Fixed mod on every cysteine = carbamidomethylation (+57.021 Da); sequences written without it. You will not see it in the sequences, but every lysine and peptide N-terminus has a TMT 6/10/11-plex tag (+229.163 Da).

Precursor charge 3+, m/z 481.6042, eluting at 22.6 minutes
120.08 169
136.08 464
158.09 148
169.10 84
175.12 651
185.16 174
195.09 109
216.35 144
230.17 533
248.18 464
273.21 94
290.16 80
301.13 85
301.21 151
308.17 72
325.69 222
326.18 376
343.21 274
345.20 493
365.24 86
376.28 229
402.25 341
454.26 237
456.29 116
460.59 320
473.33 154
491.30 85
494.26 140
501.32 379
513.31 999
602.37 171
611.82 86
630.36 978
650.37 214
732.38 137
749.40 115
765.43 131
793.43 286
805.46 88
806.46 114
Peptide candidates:
1. ATVEYHGLPAR, probability 0.99
Modified residues: only the fixed ones | Calculated mass: 1441.7881 Da | Error: +1.9 ppm | Bond coverage: 9 of 10 | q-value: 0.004 | Neutral mass: 1441.791 Da | Termini: one end was not made by the enzyme | Order not shown by the fragments: P9-A10
Interpreted peaks:
136.08: Y immonium
158.09: y1-NH3
169.10: PA internal
175.12: y1
195.09: HG internal
230.17: intact tag
273.21: a1
301.13: YH internal
301.21: b1
308.17: HGL internal
325.69: y6++
326.18: y3-NH3
343.21: y3
402.25: b2
456.29: y4
473.33: a3
494.26: b7++
501.32: b3
513.31: y5
602.37: a4
630.36: b4
650.37: y6
765.43: a5
793.43: b5

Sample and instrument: The sample originates from Haliotis discus hannai. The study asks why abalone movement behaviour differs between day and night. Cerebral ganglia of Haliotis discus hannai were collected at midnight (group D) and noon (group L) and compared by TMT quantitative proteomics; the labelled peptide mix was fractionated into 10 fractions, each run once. Sample conditions: run type: fraction series; material: cerebral ganglion; time of day: 00:00 (group D) and 12:00 (group L) mixed in TMT set. Cleavage enzyme: trypsin. Tandem mass spectra were obtained on LTQ FT by means of HCD fragmentation.